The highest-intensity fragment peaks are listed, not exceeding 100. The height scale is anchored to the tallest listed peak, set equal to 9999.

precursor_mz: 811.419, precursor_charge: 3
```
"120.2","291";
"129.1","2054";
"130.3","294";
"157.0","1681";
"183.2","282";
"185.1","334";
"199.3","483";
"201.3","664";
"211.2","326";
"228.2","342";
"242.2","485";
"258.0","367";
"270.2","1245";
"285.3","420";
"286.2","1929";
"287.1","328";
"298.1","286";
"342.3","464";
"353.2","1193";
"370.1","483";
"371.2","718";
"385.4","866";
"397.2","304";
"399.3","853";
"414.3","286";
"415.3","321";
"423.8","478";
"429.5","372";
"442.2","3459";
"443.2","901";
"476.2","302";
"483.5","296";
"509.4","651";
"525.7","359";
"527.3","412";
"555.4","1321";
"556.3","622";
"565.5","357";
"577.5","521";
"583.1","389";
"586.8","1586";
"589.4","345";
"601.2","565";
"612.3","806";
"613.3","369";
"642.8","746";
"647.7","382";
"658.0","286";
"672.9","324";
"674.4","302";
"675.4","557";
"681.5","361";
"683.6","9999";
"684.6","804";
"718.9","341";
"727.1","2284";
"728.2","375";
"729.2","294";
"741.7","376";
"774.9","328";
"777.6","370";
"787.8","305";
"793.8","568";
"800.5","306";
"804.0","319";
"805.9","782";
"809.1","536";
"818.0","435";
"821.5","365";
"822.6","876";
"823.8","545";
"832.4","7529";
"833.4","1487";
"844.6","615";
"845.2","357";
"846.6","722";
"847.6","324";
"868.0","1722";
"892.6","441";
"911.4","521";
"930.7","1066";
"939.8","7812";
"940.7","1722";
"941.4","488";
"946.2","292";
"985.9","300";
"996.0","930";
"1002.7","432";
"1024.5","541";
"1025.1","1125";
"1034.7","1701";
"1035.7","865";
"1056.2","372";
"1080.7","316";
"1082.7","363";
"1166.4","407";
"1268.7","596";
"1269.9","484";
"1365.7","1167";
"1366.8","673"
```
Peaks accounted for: [(675.4, "y6"), (822.6, "y7"), (1034.7, "y9"), (1268.7, "y11"), (1365.7, "y12"), (727.1, "y13++"), (832.4, "y15++"), (939.8, "y18++"), (996.0, "y19++"), (270.2, "b2"), (385.4, "b3"), (442.2, "b4"), (555.4, "b5"), (612.3, "b6"), (930.7, "y18-H2O++"), (129.1, "a1"), (242.2, "a2"), (157.0, "b1 or y1-H2O"), (683.6, "y12++ or y20+++"), (120.2, "Imm-F"), (443.2, "b4 isotope"), (556.3, "b5 isotope"), (613.3, "b6 isotope"), (823.8, "y7 isotope"), (1269.9, "y11 isotope"), (1366.8, "y12 isotope")]
Proposed sequence: [+43.0058]-ILDGIGSAPLSPPHPDFIQAMGR (fairly confident)
Modified residues: carbamylation on the N-terminus
Formula: C108H170N30O32S
Calculated mass: 2431.2318 Da
Matched intensity: 56%
Cleavages seen: 12 of 22
From protein: Methenyltetrahydromethanopterin cyclohydrolase (mch, A0A1P8QVI0)
Location: 210-232
Organism: Methylorubrum extorquens
Neutral mass: 2431.235 Da
Stretches of unproven order: I1-L2, S7-A8, P9-L10, P13-H14, P15-D16, I18-R23

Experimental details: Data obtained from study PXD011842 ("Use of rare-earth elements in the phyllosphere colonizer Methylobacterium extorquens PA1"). Origin (species): Methylorubrum extorquens PA1. Recorded for this sample: strain: PA1; material: bacterial cells. The sample was digested using trypsin. Tandem mass spectra were obtained on Orbitrap Fusion by means of HCD fragmentation. The fragment scans are low resolution (about ±0.5 m/z).